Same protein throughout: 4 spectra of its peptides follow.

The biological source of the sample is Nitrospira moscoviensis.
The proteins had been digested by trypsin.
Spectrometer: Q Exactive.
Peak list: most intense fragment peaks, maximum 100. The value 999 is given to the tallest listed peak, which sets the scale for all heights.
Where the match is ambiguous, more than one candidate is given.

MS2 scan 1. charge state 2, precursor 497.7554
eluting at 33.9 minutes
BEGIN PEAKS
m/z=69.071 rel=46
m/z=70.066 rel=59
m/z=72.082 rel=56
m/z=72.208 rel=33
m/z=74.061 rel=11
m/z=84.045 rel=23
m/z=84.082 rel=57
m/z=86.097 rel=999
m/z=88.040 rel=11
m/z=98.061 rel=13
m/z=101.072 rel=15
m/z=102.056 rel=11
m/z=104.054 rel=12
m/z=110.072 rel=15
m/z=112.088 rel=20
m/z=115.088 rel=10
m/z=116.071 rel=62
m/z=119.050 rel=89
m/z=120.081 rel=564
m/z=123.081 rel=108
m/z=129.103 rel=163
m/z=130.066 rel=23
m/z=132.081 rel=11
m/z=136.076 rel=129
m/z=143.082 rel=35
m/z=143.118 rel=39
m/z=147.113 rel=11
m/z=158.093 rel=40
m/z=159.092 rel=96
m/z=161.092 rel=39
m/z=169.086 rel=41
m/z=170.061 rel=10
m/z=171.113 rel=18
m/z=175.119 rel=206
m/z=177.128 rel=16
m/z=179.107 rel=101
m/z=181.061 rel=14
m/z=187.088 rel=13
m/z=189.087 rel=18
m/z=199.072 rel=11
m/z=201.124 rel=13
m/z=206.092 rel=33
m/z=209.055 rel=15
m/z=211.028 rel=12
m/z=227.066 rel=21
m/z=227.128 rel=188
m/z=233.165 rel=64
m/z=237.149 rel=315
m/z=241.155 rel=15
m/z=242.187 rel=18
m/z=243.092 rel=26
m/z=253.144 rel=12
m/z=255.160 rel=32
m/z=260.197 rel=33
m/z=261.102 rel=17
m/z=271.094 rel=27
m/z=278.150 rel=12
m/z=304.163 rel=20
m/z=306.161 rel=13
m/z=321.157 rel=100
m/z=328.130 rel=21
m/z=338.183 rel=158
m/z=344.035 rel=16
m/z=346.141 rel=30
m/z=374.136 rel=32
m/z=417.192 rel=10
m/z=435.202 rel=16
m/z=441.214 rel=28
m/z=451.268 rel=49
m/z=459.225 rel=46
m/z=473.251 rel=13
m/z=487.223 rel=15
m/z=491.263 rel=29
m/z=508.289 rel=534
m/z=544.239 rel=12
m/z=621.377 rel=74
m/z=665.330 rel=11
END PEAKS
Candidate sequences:
1. [Gln->pyro-Glu]-QDFIGLYR	99%
Identified fragments: 84.045 (a_1), 86.097 (immonium L/I), 88.040 (immonium D), 101.072 (immonium Q), 112.088 (immonium R-NH3), 120.081 (immonium F), 136.076 (immonium Y), 143.118 (int. IG-CO), 158.093 (y_1-NH3), 171.113 (int. IG), 175.119 (y_1), 199.072 (a_2), 209.055 (b_2-H2O), 227.066 (b_2), 321.157 (y_2-NH3), 338.183 (y_2), 346.141 (a_3), 374.136 (b_3), 451.268 (y_3), 459.225 (a_4), 487.223 (b_4), 491.263 (y_4-NH3), 508.289 (y_4), 544.239 (b_5), 621.377 (y_5)

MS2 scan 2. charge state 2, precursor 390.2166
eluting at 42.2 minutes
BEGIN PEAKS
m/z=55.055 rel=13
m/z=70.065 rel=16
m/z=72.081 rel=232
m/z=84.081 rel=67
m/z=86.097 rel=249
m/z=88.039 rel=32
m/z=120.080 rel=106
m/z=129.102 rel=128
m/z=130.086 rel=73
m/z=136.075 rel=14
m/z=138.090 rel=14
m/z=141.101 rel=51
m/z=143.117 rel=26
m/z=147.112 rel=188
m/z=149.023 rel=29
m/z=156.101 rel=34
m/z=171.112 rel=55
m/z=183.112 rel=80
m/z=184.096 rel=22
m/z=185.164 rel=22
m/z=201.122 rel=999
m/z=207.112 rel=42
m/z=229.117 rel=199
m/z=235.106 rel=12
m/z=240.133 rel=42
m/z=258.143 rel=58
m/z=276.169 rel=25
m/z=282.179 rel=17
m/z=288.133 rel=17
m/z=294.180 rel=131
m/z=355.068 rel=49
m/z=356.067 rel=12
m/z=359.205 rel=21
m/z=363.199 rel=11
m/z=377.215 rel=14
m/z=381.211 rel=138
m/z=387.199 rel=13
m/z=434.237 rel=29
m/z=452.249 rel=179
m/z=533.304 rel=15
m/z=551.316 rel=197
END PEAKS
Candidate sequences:
1. DLVASFK	99%
Identified fragments: 72.081 (immonium V), 84.081 (immonium K-NH3), 86.097 (immonium L/I), 88.039 (a_1), 120.080 (immonium F), 129.102 (y_1-H2O), 130.086 (y_1-NH3), 143.117 (int. VA-CO), 147.112 (y_1), 171.112 (int. VA), 201.122 (a_2), 207.112 (int. SF-CO), 229.117 (b_2), 235.106 (int. SF), 240.133 (int. VAS-H2O), 258.143 (int. VAS), 276.169 (y_2-H2O), 294.180 (y_2), 363.199 (y_3-H2O), 381.211 (y_3), 434.237 (y_4-H2O), 452.249 (y_4), 533.304 (y_5-H2O), 551.316 (y_5)

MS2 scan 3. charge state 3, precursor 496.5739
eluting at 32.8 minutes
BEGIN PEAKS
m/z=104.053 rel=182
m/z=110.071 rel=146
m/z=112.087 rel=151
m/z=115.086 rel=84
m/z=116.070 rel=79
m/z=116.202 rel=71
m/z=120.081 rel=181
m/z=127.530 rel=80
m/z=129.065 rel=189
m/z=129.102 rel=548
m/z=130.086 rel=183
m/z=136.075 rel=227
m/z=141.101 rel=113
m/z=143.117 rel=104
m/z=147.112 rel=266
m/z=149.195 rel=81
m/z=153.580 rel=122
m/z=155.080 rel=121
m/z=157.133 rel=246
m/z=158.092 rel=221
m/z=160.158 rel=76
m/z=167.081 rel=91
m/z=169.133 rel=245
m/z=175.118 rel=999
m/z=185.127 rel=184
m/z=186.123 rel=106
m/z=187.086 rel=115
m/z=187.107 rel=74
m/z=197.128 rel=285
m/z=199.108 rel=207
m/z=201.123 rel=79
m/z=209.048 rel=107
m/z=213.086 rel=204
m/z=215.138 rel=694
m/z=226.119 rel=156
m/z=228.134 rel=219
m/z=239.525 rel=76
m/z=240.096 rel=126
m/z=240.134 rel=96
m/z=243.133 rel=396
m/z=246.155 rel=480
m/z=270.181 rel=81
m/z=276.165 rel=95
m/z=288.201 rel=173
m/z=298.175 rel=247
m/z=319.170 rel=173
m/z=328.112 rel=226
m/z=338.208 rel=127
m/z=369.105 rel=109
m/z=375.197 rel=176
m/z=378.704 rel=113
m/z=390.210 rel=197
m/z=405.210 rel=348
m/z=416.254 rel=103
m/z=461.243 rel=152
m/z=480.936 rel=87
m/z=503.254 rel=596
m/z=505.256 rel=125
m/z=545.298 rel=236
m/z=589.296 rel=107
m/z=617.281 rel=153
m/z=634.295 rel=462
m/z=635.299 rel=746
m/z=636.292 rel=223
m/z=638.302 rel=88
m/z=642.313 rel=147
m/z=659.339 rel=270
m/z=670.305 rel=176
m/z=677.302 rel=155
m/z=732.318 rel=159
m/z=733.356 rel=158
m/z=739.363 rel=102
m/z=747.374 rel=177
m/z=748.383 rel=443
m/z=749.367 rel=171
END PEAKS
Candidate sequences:
1. KEFPDDPNEQLR	99%
Identified fragments: 112.087 (immonium R-NH3), 120.081 (immonium F), 158.092 (y_1-NH3), 175.118 (y_1), 240.134 (b_2-H2O), 288.201 (y_2), 328.112 (int. PDD), 378.704 (y_6++), 405.210 (b_3), 416.254 (y_3), 545.298 (y_4), 589.296 (a_5), 617.281 (b_5), 642.313 (y_5-NH3), 659.339 (y_5), 732.318 (b_6), 739.363 (y_6-NH3)

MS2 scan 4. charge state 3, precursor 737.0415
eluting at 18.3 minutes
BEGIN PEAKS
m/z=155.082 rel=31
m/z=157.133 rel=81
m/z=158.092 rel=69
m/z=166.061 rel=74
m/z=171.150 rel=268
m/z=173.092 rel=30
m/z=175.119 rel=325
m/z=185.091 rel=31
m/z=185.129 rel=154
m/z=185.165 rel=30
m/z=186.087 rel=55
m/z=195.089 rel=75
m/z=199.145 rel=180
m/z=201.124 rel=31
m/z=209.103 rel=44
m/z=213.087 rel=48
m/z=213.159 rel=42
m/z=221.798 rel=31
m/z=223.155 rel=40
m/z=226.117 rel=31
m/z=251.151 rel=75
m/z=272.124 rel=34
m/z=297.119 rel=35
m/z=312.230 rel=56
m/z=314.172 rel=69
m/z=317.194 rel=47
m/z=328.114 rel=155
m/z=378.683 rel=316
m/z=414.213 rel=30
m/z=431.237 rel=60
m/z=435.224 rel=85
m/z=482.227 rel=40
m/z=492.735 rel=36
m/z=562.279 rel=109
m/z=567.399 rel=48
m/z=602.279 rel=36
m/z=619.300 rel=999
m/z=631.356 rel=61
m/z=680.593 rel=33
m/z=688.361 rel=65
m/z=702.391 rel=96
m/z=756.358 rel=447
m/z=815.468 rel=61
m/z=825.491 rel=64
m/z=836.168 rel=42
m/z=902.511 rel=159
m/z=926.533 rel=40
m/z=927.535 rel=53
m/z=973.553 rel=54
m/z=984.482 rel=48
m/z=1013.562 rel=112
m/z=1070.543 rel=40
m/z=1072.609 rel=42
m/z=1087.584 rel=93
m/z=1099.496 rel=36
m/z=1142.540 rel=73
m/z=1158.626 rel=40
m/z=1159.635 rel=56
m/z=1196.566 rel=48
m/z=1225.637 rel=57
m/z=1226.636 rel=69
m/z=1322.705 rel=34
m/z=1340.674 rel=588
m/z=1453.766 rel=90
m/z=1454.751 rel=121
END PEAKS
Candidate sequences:
1. VVLVREETSPDDIHGMNAAR	99%
Identified fragments: 158.092 (y_1-NH3), 171.150 (a_2), 175.119 (y_1), 185.091 (int. SP), 185.165 (int. VL-CO), 186.087 (int. NA), 195.089 (int. HG), 199.145 (b_2), 213.087 (int. PD), 213.159 (int. VL), 223.155 (int. IH-CO), 251.151 (int. IH), 312.230 (b_3), 317.194 (y_3), 328.114 (int. PDD), 378.683 (y_7++), 414.213 (y_4-NH3), 431.237 (y_4), 435.224 (y_8++), 492.735 (y_9++), 562.279 (y_5), 567.399 (b_5), 602.279 (y_6-NH3), 619.300 (y_6), 756.358 (y_7), 825.491 (b_7), 926.533 (b_8), 1013.562 (b_9), 1099.496 (y_10), 1225.637 (b_11), 1226.636 (b_11 M+1), 1340.674 (b_12), 1453.766 (b_13)

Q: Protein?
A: Pyruvate, phosphate dikinase (ppdK, A0A0K2GF53).

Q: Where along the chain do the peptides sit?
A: DLVASFK (183-189), KEFPDDPNEQLR (198-209), VVLVREETSPDDIHGMNAAR (428-447), QDFIGLYR (618-625).

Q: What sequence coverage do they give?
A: 5% coverage, from 47 of 935 residues.